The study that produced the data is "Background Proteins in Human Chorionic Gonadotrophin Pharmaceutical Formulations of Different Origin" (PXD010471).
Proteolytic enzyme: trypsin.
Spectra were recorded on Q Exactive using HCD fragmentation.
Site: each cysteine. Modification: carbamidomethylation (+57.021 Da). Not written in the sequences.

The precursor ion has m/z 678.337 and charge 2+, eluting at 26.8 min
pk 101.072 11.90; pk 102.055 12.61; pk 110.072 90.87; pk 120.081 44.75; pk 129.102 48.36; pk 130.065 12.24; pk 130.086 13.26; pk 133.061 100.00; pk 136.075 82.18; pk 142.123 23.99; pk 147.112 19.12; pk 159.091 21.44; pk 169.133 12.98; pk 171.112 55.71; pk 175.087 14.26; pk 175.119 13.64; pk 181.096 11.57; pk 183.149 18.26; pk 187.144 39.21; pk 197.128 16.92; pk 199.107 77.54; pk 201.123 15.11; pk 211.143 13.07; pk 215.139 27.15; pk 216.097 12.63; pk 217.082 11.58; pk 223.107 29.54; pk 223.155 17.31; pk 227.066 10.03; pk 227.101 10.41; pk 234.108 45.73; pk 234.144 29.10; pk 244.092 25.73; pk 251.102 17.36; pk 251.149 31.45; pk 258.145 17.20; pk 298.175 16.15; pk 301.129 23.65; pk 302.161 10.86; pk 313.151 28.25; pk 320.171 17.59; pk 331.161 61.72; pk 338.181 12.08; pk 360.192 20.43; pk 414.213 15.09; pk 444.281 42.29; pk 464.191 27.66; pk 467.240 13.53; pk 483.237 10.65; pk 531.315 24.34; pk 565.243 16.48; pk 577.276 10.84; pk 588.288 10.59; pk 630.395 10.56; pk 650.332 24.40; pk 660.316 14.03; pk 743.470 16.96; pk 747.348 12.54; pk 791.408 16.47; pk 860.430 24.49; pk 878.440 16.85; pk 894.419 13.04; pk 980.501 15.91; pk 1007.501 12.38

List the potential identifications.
{"ITYYHLSFPTN": 0.99}

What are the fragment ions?
133.061 y1
110.072 imm H
136.075 imm Y
199.107 PT internal
331.161 y3
171.112 PT-CO internal
234.108 y2
120.081 imm F
187.144 a2
251.149 HL internal
313.151 y3-H2O
464.191 YYH internal
215.139 b2
860.430 b7-H2O
301.129 YH internal
360.192 b3-H2O
320.171 HLS-H2O internal
223.155 HL-CO internal
197.128 b2-H2O
878.440 b7
565.243 TYYH internal
791.408 b6
201.123 LS internal
414.213 YHL internal
660.316 b5-H2O
216.097 y2-H2O
1007.501 b8-H2O
338.181 HLS internal
217.082 y2-NH3
181.096 PT-H2O internal
577.276 YYHL internal